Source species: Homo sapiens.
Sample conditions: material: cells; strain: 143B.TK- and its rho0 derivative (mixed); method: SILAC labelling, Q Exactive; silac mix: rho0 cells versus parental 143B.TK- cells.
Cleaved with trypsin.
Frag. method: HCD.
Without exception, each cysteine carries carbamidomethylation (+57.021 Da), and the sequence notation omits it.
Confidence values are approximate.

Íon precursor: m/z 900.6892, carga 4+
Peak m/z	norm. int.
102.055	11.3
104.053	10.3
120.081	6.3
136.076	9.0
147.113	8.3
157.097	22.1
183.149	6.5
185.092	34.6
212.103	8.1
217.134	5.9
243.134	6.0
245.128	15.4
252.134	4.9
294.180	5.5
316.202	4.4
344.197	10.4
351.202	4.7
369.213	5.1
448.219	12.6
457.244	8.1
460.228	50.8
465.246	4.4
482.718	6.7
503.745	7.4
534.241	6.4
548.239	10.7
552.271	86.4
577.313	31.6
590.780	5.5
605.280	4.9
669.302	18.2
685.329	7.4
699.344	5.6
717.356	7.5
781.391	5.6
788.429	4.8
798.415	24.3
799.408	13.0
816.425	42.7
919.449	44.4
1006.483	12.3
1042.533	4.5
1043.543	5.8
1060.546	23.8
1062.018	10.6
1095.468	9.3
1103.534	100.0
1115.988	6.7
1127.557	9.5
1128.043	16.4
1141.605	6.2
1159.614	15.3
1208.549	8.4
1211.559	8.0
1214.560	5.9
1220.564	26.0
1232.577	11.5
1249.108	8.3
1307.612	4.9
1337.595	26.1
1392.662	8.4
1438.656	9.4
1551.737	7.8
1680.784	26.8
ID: IGYNPATVPFVPISGWHGDNMLEPSPNMPWFK with an M+1 precursor
Assignment confidence: 0.90
Alternatives: -
Molecular formula: C169H240N40O44S2 | Calculated mass: 3597.7214 Da | Share of listed intensity explained: 74% | Source protein: Elongation factor 1-alpha 2 (EEF1A2, Q05639) | Location: 181-212 | Neutral mass: 3598.728 Da (M+1 peak) | Stretches of unproven order: I1-N4, P5-T7, P9-F10, P12-N20, M21-L22, P26-M28, P29-W30
Explained peaks:
mz,ion
102.055,immonium E
104.053,immonium M
120.081,immonium F
136.076,immonium Y
147.113,y1
157.097,int(PS-CO)
185.092,int(PS)
212.103,int(NP)
217.134,int(PF-CO)
243.134,int(LE)
245.128,int(PF)
294.180,y2
344.197,int(VPF)
369.213,int(PATV)
448.219,b4
460.228,y7^2
503.745,y8^2
552.271,y9^2
577.313,y4
699.344,b7-H2O
717.356,b7
788.429,a8
798.415,b8-H2O
816.425,b8
919.449,y7
1006.483,y8
1042.533,b10-H2O
1043.543,b10-H2O M+1
1060.546,b10
1062.018,b20^2
1103.534,y9
1141.605,b11-H2O
1159.614,b11
1211.559,y21-H2O^2
1214.560,y10-H2O
1220.564,y21^2
1232.577,y10
1551.737,b29-NH3^2